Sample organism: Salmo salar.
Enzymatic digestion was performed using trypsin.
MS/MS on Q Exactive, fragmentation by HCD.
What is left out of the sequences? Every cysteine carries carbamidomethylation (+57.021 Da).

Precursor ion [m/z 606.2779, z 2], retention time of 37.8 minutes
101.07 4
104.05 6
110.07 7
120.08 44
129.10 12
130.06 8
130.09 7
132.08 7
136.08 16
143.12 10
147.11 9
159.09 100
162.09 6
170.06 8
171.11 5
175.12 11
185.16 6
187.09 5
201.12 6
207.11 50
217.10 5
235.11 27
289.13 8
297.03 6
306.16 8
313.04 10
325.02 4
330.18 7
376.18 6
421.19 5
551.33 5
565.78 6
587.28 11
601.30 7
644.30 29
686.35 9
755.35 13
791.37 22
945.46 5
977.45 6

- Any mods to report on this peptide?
  No modification to report.

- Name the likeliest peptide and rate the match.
  SFWFGPNNDK 0.99

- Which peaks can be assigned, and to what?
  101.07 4 none
104.05 6 none
110.07 7 none
120.08 44 Imm-F
129.10 12 y1-H2O
130.06 8 none
130.09 7 y1-NH3
132.08 7 none
136.08 16 none
143.12 10 none
147.11 9 y1
159.09 100 Imm-W
162.09 6 none
170.06 8 none
171.11 5 none
175.12 11 none
185.16 6 none
187.09 5 none
201.12 6 none
207.11 50 a2
217.10 5 b2-H2O
235.11 27 b2
289.13 8 none
297.03 6 none
306.16 8 none
313.04 10 none
325.02 4 none
330.18 7 none
376.18 6 y3
421.19 5 b3
551.33 5 none
565.78 6 none
587.28 11 y5
601.30 7 none
644.30 29 y6
686.35 9 none
755.35 13 none
791.37 22 y7
945.46 5 none
977.45 6 y8

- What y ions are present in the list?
  y1, y3, y5, y6, y7 and y8.

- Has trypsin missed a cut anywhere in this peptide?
  No missed sites.

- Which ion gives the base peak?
  For m/z 159.09, the assignment is Imm-W: the immonium ion of tryptophan.